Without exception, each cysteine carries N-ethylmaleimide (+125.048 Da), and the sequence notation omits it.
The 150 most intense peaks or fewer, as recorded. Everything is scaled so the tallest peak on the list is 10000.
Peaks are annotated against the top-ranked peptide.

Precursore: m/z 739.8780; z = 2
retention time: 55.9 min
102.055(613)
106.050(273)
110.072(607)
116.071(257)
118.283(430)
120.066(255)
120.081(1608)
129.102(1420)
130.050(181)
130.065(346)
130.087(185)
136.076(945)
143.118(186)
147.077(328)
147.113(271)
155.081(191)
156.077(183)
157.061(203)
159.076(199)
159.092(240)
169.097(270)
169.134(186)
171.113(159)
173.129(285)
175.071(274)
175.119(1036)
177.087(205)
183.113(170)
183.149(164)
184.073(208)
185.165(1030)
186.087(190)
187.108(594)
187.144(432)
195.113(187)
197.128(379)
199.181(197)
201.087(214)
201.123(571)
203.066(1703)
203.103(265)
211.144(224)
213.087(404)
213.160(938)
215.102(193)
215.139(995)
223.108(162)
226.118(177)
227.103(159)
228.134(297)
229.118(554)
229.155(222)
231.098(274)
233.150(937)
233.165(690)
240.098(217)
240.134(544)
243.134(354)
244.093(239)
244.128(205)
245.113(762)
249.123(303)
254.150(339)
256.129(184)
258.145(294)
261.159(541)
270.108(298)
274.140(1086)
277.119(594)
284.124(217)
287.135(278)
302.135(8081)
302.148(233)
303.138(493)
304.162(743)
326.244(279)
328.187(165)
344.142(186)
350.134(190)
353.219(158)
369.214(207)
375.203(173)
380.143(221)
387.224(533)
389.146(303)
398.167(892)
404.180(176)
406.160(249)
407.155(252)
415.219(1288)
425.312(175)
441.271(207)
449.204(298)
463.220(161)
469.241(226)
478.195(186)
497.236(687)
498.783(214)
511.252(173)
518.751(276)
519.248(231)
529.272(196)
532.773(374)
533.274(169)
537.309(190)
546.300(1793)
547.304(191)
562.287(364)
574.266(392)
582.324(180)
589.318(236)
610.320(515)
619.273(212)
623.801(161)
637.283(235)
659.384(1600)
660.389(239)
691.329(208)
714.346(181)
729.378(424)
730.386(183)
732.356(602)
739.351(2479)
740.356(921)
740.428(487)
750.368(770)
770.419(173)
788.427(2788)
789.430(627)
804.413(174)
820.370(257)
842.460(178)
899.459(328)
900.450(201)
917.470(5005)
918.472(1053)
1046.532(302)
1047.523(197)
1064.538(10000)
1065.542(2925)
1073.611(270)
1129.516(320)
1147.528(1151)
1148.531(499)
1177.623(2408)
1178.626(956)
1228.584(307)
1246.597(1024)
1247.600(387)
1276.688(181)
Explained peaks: 175.12 is y1+ +R; 304.16 is y2+ +E; 546.30 is y3+ +K[GG]; 659.38 is y4+ +I; 788.43 is y5+ +E; 917.47 is y6+ +E; 1064.54 is y7+ +F; 532.77 is y7++; 1177.62 is y8+ +I; 589.32 is y8++; 1276.69 is y9+ +V; 203.07 is b2+ +SD; 302.14 is b3+ +V; 415.22 is b4+ +I; 562.29 is b5+ +F; 691.33 is b6+ +E; 820.37 is b7+ +E; 287.14 is y2-NH3+; 529.27 is y3-NH3+; 770.42 is y5-H2O+; 899.46 is y6-H2O+; 900.45 is y6-NH3+; 1046.53 is y7-H2O+; 284.12 is b3-H2O+; 175.07 is a2+; 274.14 is a3+; 387.22 is a4+; 185.17 is internal VI-CO; 187.11 is internal DV-CO; 213.16 is internal VI; 215.10 is internal DV; 215.14 is internal EI-CO; 233.17 is internal IF-CO; 243.13 is internal EI; 249.12 is internal FE-CO; 261.16 is internal IF; 277.12 is internal FE; 328.19 is internal DVI; 406.16 is internal FEE; 519.25 is internal IFEE; 102.06 is immonium E; 120.08 is immonium F; 303.14 is b3+ isotope; 533.27 is y7++ isotope; 547.30 is y3+ isotope; 660.39 is y4+ isotope; 789.43 is y5+ isotope; 918.47 is y6+ isotope; 1065.54 is y7+ isotope; 1178.63 is y8+ isotope
Sequences that fit: {"SDVIFEEIK[GG]ER": "confident, 99%"}
Matched intensity: 62% | Bond coverage: 9 of 10 | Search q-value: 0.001 | Taxon: Caenorhabditis elegans

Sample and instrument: Derived from Caenorhabditis elegans. Recorded for this sample: material: whole worms; genotype: wild type; time: day 5 of adulthood; extract: diGly (K-ε-GG) peptide enrichment; treatment: vector RNAi (control). The protein sample was treated with trypsin for digestion. Peptides were fragmented with HCD and the spectra were recorded on Q Exactive HF.